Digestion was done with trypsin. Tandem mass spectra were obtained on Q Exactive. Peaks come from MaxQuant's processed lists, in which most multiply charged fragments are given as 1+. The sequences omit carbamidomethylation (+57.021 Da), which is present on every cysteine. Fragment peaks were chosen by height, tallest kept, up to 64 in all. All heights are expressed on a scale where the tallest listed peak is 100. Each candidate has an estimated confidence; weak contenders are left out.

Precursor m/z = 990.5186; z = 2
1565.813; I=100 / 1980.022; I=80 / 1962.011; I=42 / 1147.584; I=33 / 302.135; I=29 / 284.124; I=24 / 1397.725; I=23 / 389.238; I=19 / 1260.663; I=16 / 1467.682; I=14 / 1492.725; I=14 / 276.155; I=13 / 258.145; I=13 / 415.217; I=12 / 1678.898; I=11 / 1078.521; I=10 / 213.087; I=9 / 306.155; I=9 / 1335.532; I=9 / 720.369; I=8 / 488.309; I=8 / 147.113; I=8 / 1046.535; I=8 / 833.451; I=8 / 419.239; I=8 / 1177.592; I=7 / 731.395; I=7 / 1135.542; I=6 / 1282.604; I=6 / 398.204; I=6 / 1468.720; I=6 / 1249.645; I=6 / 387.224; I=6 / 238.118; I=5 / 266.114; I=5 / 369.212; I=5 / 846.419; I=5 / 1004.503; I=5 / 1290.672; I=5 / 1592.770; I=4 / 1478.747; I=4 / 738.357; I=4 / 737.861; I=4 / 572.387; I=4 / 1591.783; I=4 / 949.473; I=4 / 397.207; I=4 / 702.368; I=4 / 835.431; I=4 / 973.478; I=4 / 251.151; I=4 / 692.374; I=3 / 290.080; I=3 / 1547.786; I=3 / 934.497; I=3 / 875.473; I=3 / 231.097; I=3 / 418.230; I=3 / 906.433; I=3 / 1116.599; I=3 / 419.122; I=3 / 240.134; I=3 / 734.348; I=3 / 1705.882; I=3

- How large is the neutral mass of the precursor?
  1979.023 Da, found by subtracting 1.00728 from the m/z and multiplying the difference by 2.

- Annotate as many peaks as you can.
  147.113 -> y1, 213.087 -> b2-H2O, 231.097 -> b2, 251.151 -> internal HI, 258.145 -> y2-H2O, 276.155 -> y2, 284.124 -> b3-H2O, 302.135 -> b3, 306.155 -> internal PAH, 387.224 -> a4, 389.238 -> y3, 397.207 -> b4-H2O, 415.217 -> b4, 419.239 -> internal LPAH, 488.309 -> y4, 692.374 -> a7, 720.369 -> b7, 731.395 -> y6, 737.861 -> b14-H2O++, 738.357 -> b14-NH3++, 833.451 -> b8, 846.419 -> y7, 875.473 -> y16++, 934.497 -> b9, 1046.535 -> y9, 1116.599 -> b11-H2O, 1147.584 -> y10, 1249.645 -> b12, 1260.663 -> y11, 1397.725 -> y12, 1492.725 -> b14, 1565.813 -> y14, 1591.783 -> b15, 1678.898 -> y15, 1980.022 -> p

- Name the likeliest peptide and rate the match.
  ETALPAHITSLDNEVIEK
Est. probability: 0.99